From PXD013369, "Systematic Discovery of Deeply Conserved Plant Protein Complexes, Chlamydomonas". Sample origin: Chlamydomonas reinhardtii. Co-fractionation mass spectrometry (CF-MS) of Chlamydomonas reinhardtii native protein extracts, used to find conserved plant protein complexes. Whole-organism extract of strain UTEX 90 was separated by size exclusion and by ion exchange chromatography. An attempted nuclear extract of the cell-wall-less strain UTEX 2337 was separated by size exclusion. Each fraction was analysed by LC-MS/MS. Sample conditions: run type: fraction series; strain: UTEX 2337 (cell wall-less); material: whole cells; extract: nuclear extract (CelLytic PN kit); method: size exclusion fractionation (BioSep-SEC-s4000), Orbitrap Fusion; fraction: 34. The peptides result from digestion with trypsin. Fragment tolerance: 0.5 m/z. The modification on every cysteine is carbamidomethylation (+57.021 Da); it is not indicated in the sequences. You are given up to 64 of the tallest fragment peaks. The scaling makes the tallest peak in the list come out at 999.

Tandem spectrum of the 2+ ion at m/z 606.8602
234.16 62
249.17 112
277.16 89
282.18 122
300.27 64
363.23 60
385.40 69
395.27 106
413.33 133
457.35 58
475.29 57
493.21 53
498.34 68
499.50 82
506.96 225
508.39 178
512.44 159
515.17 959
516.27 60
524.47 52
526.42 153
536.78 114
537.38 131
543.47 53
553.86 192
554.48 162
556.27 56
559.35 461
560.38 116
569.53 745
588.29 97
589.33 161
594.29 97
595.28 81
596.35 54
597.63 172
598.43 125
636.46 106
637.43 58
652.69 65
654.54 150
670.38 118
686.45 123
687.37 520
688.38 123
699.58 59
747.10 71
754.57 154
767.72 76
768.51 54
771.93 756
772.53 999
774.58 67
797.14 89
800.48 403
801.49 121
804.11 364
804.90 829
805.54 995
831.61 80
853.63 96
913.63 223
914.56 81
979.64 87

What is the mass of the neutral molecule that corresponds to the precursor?
The value is 1211.706 Da, the product of (m/z − 1.00728) and 2.

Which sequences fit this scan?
{"LSVLLQPVESK": "99%"}

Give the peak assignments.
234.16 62 y_2
249.17 112 ?
277.16 89 ?
282.18 122 b_3-18
300.27 64 b_3
363.23 60 y_3
385.40 69 a_4
395.27 106 b_4-18
413.33 133 b_4
457.35 58 y_8^2+
475.29 57 ?
493.21 53 ?
498.34 68 ?
499.50 82 ?
506.96 225 y_9^2+
508.39 178 b_5-18
512.44 159 ?
515.17 959 ?
516.27 60 ?
524.47 52 ?
526.42 153 b_5
536.78 114 ?
537.38 131 ?
543.47 53 ?
553.86 192 ?
554.48 162 ?
556.27 56 ?
559.35 461 y_5
560.38 116 y_5 M+1
569.53 745 ?
588.29 97 ?
589.33 161 ?
594.29 97 ?
595.28 81 ?
596.35 54 ?
597.63 172 ?
598.43 125 ?
636.46 106 b_6-18
637.43 58 ?
652.69 65 ?
654.54 150 b_6
670.38 118 y_6-17
686.45 123 ?
687.37 520 y_6
688.38 123 y_6 M+1
699.58 59 ?
747.10 71 ?
754.57 154 ?
767.72 76 ?
768.51 54 ?
771.93 756 ?
772.53 999 ?
774.58 67 ?
797.14 89 ?
800.48 403 y_7
801.49 121 y_7 M+1
804.11 364 ?
804.90 829 ?
805.54 995 ?
831.61 80 ?
853.63 96 ?
913.63 223 y_8
914.56 81 y_8 M+1
979.64 87 b_9

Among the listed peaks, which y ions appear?
y2, y3, y5, y6, y7, y8 and y9.

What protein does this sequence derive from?
TRUD domain-containing protein (CHLRE_01g007651v5, A0A2K3E560), residues 205 to 215.

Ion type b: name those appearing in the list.
b3, b4, b5, b6 and b9.

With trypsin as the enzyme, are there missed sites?
No site was missed.